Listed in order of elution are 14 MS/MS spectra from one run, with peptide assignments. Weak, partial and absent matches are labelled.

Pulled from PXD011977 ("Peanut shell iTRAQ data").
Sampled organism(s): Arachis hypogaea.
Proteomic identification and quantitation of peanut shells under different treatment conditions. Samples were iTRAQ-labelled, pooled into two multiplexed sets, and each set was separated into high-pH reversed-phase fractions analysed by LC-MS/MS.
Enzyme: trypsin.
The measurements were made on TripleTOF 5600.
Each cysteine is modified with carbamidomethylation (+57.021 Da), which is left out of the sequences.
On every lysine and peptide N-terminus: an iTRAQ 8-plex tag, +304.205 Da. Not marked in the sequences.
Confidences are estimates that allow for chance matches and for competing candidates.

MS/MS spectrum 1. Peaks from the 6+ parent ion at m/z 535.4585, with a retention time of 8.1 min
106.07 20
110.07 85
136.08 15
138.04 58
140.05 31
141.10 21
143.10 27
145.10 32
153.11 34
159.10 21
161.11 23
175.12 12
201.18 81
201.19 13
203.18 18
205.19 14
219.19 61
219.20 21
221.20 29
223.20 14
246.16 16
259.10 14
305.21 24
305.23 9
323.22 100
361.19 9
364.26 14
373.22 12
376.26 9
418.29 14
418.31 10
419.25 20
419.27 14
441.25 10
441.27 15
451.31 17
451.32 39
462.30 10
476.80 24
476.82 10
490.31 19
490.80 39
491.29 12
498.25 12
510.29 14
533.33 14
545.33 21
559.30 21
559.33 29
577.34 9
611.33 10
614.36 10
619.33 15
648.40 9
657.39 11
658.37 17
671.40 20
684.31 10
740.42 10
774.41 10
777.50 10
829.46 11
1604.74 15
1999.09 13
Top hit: unassigned

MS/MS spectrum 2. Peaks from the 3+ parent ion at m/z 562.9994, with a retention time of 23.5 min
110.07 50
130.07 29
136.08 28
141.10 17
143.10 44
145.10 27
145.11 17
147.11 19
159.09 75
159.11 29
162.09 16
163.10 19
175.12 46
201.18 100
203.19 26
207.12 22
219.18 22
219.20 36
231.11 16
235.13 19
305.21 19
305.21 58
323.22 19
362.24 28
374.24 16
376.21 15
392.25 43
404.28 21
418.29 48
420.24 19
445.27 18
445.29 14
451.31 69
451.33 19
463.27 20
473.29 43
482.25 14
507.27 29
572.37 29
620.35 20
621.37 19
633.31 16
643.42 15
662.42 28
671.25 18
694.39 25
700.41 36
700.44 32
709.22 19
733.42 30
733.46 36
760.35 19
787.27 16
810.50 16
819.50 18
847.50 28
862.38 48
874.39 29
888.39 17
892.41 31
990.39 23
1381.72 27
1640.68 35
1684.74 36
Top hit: not identified

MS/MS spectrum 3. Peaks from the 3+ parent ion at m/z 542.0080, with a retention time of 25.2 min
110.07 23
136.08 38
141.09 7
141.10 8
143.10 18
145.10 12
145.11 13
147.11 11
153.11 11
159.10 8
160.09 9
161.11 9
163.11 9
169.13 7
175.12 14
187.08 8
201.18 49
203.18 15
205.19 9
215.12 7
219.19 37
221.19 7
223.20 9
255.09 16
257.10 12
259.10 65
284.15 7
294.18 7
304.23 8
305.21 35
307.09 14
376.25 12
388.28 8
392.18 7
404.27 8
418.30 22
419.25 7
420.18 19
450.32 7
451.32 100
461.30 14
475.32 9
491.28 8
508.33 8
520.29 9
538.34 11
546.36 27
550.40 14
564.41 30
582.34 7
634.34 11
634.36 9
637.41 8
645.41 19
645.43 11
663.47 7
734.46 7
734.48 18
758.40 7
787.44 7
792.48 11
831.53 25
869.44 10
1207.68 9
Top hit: no confident match

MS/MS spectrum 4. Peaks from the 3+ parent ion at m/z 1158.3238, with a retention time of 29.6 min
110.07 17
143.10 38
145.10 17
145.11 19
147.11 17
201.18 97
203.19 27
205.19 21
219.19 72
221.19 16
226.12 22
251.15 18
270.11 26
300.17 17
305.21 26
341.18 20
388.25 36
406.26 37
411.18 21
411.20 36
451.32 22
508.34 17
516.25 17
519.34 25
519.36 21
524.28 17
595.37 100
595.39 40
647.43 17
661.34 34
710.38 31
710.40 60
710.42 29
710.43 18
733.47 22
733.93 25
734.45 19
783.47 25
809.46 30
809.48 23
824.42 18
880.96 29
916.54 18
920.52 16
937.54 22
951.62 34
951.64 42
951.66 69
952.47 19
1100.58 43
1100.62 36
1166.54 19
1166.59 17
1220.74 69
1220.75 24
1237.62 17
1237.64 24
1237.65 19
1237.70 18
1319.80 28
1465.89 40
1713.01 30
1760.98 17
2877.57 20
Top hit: no reliable match

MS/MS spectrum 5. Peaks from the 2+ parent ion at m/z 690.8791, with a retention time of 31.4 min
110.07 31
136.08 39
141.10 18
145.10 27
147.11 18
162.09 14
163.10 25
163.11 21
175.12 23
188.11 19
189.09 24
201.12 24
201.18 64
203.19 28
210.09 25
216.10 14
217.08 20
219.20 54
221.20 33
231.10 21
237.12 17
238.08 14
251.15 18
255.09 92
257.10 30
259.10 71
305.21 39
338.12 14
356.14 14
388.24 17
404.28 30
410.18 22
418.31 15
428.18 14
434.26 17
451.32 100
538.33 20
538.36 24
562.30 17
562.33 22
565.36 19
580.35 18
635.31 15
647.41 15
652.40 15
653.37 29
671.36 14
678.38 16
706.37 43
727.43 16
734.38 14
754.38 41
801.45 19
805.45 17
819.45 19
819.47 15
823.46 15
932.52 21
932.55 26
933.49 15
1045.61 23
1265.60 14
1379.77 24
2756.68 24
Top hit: QELGSLISET
Certainty: 30%
Could also be: none in contention
Peak annotations:
y2-H2O+: 231.10
b2+: 562.30
a3+: 647.41
y7+: 706.37
b5-H2O+: 801.45
b5+: 819.45
b6+: 932.52
b7+: 1045.61

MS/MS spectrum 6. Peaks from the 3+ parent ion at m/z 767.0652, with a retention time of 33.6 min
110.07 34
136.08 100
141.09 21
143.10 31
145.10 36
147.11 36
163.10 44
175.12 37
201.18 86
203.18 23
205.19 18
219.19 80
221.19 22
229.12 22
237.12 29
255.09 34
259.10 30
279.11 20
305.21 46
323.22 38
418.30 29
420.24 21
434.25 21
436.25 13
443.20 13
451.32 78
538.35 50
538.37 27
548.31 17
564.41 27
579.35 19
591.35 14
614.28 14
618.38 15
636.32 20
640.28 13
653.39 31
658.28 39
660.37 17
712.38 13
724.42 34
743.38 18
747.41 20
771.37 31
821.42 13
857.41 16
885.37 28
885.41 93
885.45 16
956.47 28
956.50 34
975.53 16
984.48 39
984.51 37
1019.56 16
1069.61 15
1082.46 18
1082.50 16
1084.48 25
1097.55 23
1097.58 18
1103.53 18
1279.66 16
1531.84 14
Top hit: unassigned

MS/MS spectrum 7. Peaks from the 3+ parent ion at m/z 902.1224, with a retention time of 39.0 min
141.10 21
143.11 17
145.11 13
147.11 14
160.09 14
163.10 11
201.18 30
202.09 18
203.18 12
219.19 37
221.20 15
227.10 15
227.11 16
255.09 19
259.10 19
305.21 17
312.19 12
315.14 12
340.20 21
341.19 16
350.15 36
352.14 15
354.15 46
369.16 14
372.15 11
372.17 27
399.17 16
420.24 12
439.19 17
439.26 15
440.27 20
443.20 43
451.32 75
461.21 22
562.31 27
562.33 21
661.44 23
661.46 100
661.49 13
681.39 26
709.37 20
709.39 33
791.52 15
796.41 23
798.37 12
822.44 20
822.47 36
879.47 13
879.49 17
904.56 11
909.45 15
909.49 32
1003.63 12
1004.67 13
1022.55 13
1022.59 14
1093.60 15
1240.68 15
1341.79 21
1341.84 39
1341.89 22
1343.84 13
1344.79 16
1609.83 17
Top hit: unidentified

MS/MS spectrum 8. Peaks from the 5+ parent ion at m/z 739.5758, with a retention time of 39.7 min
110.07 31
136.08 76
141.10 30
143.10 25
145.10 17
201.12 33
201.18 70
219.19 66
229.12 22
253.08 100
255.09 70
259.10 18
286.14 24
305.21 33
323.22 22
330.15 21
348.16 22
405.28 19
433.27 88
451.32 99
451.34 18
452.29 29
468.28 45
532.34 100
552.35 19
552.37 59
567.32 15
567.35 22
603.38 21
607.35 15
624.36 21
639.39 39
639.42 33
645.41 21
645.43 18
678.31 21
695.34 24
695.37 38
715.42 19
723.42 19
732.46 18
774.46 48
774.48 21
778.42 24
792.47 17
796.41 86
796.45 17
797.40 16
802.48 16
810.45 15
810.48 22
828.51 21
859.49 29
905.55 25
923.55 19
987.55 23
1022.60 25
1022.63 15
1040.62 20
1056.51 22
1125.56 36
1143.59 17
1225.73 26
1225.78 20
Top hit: QVIEVEGDSLDVDAHDVFEHDPDLYTK
Certainty: 90%
Could also be: none in contention
Peak annotations:
immonium H: 110.07
immonium Y: 136.08
VEG internal: 286.14
tag ion: 305.21
a1+: 405.28
b1+: 433.27
y1+: 451.32
b2+: 532.34
y2+: 552.37
b3+: 645.43
y3+: 715.42
b4+: 774.46
y4-H2O+: 810.48
y4+: 828.51
y6-H2O+: 1022.60

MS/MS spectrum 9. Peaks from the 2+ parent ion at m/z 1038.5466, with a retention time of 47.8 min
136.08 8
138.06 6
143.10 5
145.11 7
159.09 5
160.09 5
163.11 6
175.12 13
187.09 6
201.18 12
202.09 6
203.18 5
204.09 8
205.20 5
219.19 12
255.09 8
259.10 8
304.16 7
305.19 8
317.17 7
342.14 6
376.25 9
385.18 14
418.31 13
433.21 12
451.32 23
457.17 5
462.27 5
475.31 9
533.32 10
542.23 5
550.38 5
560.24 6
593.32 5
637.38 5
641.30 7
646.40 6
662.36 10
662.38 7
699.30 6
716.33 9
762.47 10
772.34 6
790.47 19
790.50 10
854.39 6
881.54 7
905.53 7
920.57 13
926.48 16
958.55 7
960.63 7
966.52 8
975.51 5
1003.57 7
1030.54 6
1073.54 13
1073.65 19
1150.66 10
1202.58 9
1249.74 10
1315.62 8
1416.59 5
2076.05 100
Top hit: IDEVIEFPLPGEEER
Certainty: 98%
Could also be: none in contention
Peak annotations:
y1+: 175.12
y2+: 304.16
b1+: 418.31
y3+: 433.21
y6-NH3+: 699.30
y6+: 716.33
b6+: 1003.57
y9+: 1073.54
y10+: 1202.58

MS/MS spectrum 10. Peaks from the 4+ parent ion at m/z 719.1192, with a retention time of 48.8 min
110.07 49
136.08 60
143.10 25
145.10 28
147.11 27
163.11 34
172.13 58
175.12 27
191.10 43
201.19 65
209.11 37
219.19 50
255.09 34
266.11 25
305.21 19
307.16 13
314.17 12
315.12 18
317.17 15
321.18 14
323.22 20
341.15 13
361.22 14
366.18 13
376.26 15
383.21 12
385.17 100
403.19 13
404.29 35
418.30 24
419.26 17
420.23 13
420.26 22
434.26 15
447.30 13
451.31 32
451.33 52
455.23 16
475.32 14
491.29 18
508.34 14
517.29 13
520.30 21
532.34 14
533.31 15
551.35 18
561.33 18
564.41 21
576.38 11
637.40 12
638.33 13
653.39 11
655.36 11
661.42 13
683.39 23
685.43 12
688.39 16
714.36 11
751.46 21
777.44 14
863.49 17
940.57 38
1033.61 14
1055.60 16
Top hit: no peptide assigned

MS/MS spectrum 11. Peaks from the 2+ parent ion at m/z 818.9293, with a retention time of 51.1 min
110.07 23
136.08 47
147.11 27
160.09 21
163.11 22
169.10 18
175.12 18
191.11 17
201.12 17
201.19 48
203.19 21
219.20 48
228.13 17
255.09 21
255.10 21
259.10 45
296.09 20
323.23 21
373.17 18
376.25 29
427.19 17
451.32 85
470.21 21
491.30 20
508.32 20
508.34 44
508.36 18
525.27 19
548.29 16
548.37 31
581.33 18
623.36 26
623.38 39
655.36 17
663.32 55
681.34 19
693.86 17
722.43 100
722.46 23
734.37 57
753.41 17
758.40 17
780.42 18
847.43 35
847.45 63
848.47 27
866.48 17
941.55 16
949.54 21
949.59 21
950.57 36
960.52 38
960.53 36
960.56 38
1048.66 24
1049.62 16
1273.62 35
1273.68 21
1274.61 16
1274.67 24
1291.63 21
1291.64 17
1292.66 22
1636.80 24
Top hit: unknown

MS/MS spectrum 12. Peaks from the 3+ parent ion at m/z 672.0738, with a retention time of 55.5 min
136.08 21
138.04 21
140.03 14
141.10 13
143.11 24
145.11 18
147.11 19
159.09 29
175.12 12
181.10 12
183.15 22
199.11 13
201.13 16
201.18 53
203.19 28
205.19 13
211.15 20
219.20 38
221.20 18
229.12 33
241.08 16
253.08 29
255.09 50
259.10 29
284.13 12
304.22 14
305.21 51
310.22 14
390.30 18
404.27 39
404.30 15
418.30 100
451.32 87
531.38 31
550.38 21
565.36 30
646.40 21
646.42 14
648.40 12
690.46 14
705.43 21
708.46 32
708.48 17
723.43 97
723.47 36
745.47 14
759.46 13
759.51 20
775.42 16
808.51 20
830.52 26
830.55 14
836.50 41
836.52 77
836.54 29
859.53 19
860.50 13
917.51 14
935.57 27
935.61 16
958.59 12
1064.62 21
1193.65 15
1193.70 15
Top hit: LLYQLEELTRK
Certainty: 60%
Could also be: none in contention
Peak annotations:
immonium Y: 136.08
a1+: 390.30
b1+: 418.30
y1+: 451.32
b2+: 531.38
y3-H2O+: 690.46
y3+: 708.46
b5+: 935.57
b6+: 1064.62
b7+: 1193.65

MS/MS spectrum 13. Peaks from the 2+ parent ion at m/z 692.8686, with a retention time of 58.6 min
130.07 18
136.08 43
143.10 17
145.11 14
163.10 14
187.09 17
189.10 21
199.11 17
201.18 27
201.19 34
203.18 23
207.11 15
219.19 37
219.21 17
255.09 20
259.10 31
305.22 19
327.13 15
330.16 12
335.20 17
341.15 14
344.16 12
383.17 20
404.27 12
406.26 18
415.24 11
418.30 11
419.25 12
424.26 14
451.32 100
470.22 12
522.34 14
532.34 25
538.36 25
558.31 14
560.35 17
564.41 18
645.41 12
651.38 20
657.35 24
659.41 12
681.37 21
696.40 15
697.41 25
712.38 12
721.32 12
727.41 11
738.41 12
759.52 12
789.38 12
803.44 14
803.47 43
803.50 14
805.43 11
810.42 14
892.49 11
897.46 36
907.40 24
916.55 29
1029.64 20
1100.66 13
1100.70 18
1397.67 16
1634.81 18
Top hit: unassigned

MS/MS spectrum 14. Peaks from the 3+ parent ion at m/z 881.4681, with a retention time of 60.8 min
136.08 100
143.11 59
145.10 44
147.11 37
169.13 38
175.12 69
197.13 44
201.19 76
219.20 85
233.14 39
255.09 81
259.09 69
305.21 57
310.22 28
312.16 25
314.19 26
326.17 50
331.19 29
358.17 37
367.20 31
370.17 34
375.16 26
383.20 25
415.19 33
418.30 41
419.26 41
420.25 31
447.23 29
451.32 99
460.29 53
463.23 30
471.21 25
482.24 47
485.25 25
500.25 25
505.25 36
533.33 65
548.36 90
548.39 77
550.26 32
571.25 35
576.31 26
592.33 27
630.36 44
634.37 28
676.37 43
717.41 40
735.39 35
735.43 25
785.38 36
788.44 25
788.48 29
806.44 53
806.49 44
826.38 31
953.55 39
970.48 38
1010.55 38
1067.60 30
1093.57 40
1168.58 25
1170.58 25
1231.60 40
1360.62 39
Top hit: not identified